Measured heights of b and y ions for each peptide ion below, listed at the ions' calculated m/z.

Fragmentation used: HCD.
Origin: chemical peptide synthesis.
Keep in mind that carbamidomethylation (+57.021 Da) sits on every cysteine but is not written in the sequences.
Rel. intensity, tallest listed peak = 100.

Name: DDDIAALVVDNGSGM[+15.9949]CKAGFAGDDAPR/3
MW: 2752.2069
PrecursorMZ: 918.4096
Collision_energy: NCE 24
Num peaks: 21
175.1190 9 y1
343.2088 22 y3
346.0881 44 b3
459.1722 7 b4
530.2093 10 b5
601.2464 37 b6
701.3213 10 y7
714.3304 25 b7
806.8458 8 y16 2+
813.3989 27 b8
863.8672 12 y17 2+
905.4112 12 y9
912.4673 46 b9
921.3807 55 y18 2+
970.9149 100 y19 2+
976.4483 10 y10
1020.4491 87 y20 2+
1076.9911 63 y21 2+
1112.5096 58 y22 2+
1141.5371 23 b11
1148.0283 76 y23 2+

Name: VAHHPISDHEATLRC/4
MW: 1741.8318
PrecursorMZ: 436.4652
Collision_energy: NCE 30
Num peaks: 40
171.1128 11 b2
179.0485 6 y1
223.1190 3 b4 2+
224.6205 1 y3 2+
248.1380 1 b7 3+
271.6453 1 b5 2+
308.1717 21 b3
332.1666 8 b9 3+
335.1496 12 y2
375.1808 7 b10 3+
375.1842 7 y6 2+
398.8599 3 b11 3+
429.2169 6 b8 2+
432.5424 1 b12 3+
433.5434 18 y11 3+
443.7136 22 y7 2+
445.2306 14 b4
448.2337 20 y3
479.2297 18 y12 3+
497.7463 9 b9 2+
501.2271 5 y8 2+
522.2708 5 b14 3+
524.9160 22 y13 3+
542.2834 1 b5
544.7431 35 y9 2+
548.5951 31 y14 3+
549.2814 56 y4
562.2676 2 b10 2+
601.2852 17 y10 2+
620.3185 63 y5
648.3100 1 b12 2+
649.8115 100 y11 2+
718.3410 28 y12 2+
749.3610 31 y6
857.4265 6 b8
886.4200 9 y7
1001.4469 3 y8
1088.4789 10 y9
1201.5630 3 y10
1298.6157 2 y11

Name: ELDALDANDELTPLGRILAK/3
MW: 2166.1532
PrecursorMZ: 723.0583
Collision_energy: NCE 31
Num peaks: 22
147.1128 8 y1
218.1499 10 y2
243.1339 13 b2
331.2340 5 y3
358.1609 10 b3
429.1980 10 b4
434.2924 8 y8 2+
444.3181 2 y4
484.8162 5 y9 2+
605.8795 9 y11 2+
657.4406 7 y6
663.3930 5 y12 2+
720.4145 15 y13 2+
755.9330 37 y14 2+
813.4465 100 y15 2+
867.5775 60 y8
869.9885 49 y16 2+
905.5071 20 y17 2+
963.0206 48 y18 2+
968.6251 25 y9
1081.7092 10 y10
1210.7518 6 y11